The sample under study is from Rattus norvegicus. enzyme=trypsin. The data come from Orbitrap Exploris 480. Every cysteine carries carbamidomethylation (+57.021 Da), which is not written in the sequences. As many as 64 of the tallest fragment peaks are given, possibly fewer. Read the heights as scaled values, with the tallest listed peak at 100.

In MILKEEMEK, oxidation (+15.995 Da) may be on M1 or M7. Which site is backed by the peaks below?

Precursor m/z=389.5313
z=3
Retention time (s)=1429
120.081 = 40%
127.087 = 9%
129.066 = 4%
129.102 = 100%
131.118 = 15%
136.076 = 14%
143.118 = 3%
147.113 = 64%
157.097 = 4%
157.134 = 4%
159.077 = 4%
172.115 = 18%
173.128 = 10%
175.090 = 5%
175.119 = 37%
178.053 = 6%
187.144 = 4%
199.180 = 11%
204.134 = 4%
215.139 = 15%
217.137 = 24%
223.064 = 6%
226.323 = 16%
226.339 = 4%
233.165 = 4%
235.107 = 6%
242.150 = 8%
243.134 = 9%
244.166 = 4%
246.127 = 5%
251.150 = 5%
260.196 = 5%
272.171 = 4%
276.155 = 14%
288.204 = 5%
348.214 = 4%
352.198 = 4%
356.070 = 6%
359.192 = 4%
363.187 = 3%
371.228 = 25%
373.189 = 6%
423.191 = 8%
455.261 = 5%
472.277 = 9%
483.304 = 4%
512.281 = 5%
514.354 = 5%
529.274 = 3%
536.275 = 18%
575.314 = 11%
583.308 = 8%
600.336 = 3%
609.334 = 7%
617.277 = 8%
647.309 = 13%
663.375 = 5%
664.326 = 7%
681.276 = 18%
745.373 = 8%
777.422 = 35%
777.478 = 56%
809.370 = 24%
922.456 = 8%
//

For y3 at 423.191, y5 at 681.276 and y6 at 809.370, M7 gives a match and placement on M1 gives none. MILKEEM[Oxidation]EK, with M7 as the site.

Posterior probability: 0.99
Explained peaks:
- y1-H2O, 129.10
- y1, 147.11
- a2, 217.14
- y2, 276.16
- y3-CH4SO, 359.19
- y3, 423.19
- y5-CH4SO, 617.28
- y5, 681.28
- y6-CH4SO, 745.37
- y6, 809.37
- y7, 922.46